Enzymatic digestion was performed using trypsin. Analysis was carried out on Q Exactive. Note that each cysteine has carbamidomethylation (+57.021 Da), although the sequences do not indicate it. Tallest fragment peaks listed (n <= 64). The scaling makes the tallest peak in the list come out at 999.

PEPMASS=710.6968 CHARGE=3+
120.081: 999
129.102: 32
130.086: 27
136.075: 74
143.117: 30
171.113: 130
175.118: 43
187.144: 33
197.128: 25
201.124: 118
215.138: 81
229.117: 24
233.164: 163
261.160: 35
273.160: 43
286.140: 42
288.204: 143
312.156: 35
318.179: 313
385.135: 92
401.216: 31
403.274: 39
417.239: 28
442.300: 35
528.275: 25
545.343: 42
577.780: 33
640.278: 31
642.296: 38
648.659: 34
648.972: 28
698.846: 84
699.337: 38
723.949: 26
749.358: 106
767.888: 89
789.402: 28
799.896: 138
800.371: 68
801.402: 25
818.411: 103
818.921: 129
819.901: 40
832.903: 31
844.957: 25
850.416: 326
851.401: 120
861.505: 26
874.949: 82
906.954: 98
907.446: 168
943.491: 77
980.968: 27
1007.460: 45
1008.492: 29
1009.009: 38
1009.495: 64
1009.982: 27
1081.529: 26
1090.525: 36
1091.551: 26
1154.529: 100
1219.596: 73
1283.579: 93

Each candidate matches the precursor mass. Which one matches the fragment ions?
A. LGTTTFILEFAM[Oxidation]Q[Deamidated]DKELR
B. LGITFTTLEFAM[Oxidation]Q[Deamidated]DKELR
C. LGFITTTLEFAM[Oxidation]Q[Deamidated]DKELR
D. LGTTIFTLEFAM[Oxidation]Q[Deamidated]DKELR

C. For the b and y ions, the match counts are 12 for A, 14 for B, 17 for C and 13 for D.

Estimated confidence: 0.95
What each peak is: 120.081 (imm F), 850.416 (y14²⁺), 318.179 (b3), 233.164 (internal FI-CO), 288.204 (y2), 799.896 (y13²⁺), 171.113 (b2), 749.358 (y12²⁺), 818.411 (y14-CH4SO²⁺), 1154.529 (y9), 906.954 (y15²⁺), 1283.579 (y10), 767.888 (y13-CH4SO²⁺), 698.846 (y11²⁺), 874.949 (y15-CH4SO²⁺), 215.138 (internal IT), 1219.596 (y10-CH4SO), 175.118 (y1), 545.343 (y4), 642.296 (y10²⁺), 1009.009 (y17²⁺), 261.160 (internal FI), 577.780 (y9²⁺), 187.144 (internal IT-CO), 143.117 (a2), 417.239 (y3), 789.402 (y6), 197.128 (internal IT-H2O)